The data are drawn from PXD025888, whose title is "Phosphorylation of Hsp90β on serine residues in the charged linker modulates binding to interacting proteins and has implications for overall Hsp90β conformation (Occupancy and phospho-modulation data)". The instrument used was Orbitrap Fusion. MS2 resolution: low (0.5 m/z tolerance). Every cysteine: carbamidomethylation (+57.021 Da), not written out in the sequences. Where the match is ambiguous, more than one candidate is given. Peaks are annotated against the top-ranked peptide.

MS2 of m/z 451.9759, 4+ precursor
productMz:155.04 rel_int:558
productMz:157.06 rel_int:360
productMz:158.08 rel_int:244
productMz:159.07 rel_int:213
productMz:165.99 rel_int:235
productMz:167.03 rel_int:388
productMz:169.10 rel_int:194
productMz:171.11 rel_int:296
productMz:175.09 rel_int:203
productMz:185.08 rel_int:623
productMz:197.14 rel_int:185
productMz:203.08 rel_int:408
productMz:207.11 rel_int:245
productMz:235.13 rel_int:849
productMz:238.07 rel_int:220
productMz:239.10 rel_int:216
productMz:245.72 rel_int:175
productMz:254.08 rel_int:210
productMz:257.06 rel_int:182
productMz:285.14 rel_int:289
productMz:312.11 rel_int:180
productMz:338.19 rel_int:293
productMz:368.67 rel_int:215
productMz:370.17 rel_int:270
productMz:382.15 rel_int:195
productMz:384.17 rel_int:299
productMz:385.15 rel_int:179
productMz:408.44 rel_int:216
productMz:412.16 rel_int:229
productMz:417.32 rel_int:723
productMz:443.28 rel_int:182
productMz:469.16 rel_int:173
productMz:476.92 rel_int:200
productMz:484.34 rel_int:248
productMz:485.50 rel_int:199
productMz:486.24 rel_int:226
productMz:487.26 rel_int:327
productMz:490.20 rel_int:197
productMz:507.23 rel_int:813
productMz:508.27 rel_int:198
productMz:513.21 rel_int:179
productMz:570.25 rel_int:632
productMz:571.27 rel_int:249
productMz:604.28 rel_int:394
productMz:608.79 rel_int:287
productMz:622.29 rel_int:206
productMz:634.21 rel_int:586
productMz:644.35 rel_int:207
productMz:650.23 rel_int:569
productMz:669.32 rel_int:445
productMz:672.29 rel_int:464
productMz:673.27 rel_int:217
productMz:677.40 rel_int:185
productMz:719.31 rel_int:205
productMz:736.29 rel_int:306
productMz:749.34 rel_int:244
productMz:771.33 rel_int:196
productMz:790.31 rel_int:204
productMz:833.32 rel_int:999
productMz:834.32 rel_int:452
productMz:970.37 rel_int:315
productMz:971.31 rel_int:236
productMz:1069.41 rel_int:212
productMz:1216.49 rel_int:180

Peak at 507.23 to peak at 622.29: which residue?
The residue matching the gap of 115.06 is aspartate (D), residue mass 115.03.

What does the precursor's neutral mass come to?
1803.874 Da, i.e. (m/z − 1.00728) × 4.

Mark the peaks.
- y(1)-H2O, 167.03
- a(2), 169.10
- y(1), 185.08
- b(2), 197.14
- y(4)++, 254.08
- b(7)++ or y(6)++, 368.67
- y(3), 370.17
- y(7)++, 417.32
- y(12)+++, 484.34
- b(9)++, 487.26
- y(4)-NH3, 490.20
- y(4), 507.23
- y(4) M+1, 508.27
- y(5)-H2O, 604.28
- y(10)++, 608.79
- y(5), 622.29
- b(12)++, 650.23
- y(11)++, 677.40
- y(6) or b(7), 736.29
- y(7), 833.32
- y(7) M+1, 834.32
- y(8), 970.37
- y(8) M+1, 971.31
- y(9) or b(10), 1069.41
- y(10), 1216.49

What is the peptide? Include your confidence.
VPSAPHFVHPNDHANR[+10.0083] 99%